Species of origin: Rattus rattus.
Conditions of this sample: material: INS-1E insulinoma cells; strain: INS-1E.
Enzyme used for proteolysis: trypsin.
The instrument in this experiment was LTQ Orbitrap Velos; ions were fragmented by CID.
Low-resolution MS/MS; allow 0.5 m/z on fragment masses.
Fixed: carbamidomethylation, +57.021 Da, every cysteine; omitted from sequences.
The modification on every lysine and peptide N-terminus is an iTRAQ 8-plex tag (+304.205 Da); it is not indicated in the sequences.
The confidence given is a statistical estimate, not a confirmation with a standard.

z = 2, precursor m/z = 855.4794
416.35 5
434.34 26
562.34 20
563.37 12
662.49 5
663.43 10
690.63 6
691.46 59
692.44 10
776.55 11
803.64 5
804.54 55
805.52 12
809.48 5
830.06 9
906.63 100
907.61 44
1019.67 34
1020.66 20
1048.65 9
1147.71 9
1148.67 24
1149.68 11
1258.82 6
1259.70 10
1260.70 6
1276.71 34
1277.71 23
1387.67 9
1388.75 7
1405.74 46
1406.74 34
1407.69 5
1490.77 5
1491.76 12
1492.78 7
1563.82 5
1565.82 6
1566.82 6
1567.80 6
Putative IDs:
#1 EQEIPFVFALGR (0.99)
Modifications: only the fixed ones
Molecular formula: C73[13C]7H124N19[15N]O21
Measured neutral mass: 1708.944 Da
Explained peaks: 416.35 = y_4; 563.37 = y_5 +F; 662.49 = y_6 +V; 809.48 = y_7 +F; 906.63 = y_8 +P; 1019.67 = y_9 +I; 1148.67 = y_10 +E; 1276.71 = y_11 +Q; 434.34 = b_1 +E; 562.34 = b_2 +Q; 691.46 = b_3 +E; 804.54 = b_4 +I; 1048.65 = b_6 +PF; 1147.71 = b_7 +V; 1258.82 = y_11-H2O; 1259.70 = y_11-NH3; 663.43 = a_3; 776.55 = a_4; 692.44 = b_3 isotope; 805.52 = b_4 isotope; 907.61 = y_8 isotope; 1020.66 = y_9 isotope; 1149.68 = y_10 isotope; 1260.70 = y_11-NH3 isotope